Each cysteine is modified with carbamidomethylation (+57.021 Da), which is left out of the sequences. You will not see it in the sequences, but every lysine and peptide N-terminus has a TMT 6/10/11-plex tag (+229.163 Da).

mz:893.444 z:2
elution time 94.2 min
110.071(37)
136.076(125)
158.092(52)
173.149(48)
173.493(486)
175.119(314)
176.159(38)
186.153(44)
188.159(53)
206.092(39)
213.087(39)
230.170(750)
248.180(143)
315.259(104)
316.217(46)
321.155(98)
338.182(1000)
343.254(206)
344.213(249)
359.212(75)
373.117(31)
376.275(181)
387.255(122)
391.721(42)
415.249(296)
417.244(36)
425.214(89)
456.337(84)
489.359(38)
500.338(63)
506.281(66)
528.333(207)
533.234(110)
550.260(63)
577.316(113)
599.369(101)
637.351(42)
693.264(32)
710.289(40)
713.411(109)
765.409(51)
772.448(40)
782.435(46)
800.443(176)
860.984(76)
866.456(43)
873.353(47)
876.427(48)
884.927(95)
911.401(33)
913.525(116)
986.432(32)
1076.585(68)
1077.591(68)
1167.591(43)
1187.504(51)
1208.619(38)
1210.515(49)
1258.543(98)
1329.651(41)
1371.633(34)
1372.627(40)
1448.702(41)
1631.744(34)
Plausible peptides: {"NALANSLYCPDYR": 0.99}
Modified residues: only the fixed ones
Chemical formula: C75[13C]4H121N20[15N]O24S
Theoretical neutral mass: 1784.8719 Da
Intensity explained: 66%
Bond coverage: 11 of 12
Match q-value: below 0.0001
Order taken from the database: P10-D11
Fragment annotation: 136.076 -> Imm-Y, 158.092 -> y1-NH3+, 175.119 -> y1+, 213.087 -> int(PD), 230.170 -> intact tag, 316.217 -> a1+, 321.155 -> y2-NH3+, 338.182 -> y2+, 344.213 -> b1+, 373.117 -> int(CPD), 387.255 -> a2+, 415.249 -> b2+, 500.338 -> a3+, 528.333 -> b3+, 533.234 -> y4-NH3+, 550.260 -> y4+, 599.369 -> b4+, 693.264 -> y5-NH3+, 710.289 -> y5+, 713.411 -> b5+, 772.448 -> a6+, 782.435 -> b6-H2O+, 800.443 -> b6+, 873.353 -> y6+, 884.927 -> p-NH3++, 913.525 -> b7+, 986.432 -> y7+, 1076.585 -> b8+, 1077.591 -> b8+ iso1, 1187.504 -> y9+, 1258.543 -> y10+, 1371.633 -> y11+, 1372.627 -> y11+ iso1, 1448.702 -> b11+

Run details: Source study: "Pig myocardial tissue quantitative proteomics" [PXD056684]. Sample from Sus scrofa domesticus. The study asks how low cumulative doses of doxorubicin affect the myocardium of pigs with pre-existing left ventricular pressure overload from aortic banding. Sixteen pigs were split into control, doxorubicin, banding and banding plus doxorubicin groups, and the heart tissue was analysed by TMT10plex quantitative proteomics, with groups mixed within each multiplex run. Experimental condition: strain: Large White; material: myocardial tissue. The peptides come from proteins digested with trypsin. Acquisition: HCD on Orbitrap Fusion.